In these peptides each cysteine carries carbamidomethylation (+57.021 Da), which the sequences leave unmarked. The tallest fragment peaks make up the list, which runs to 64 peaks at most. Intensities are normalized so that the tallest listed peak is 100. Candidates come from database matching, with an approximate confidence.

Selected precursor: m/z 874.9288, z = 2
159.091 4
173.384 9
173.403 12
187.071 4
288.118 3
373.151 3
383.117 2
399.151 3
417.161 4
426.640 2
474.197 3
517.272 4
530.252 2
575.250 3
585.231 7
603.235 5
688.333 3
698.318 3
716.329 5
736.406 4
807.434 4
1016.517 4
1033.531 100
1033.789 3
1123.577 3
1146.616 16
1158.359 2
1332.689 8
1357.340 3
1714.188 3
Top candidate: ETGEWLPEATIEAFR
Assignment confidence: 0.90
Theoretical neutral mass: 1747.8417 Da | Precursor mass error: +0.8 ppm | Intensity explained: 82% | Measured neutral mass: 1747.843 Da | Residues whose order the peaks leave open: E1-G3, P7-E8, T10-R15
Explained peaks:
| m/z | ion |
|---|---|
| 1033.531 | y9 |
| 1146.616 | y10 |
| 1332.689 | y11 |
| 585.231 | b5-H2O |
| 716.329 | b6 |
| 603.235 | b5 |
| 159.091 | imm. W |
| 807.434 | y7 |
| 736.406 | y6 |
| 417.161 | b4 |
| 187.071 | internal GE |
| 1016.517 | y9-NH3 |
| 517.272 | y9²⁺ |
| 698.318 | b6-H2O |
| 688.333 | a6 |
| 575.250 | a5 |
| 474.197 | internal TGEW |
| 288.118 | b3 |
| 399.151 | b4-H2O |
| 373.151 | internal GEW |

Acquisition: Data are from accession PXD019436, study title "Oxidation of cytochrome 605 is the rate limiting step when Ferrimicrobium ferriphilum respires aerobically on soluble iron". The sample analysed here came from Ferrimicrobium acidiphilum DSM 19497. Recorded for this sample: run type: fraction series; strain: DSM 19497; material: cells; fraction: basic reverse phase fraction 09. Protease used: trypsin. Acquired on Orbitrap Fusion with HCD.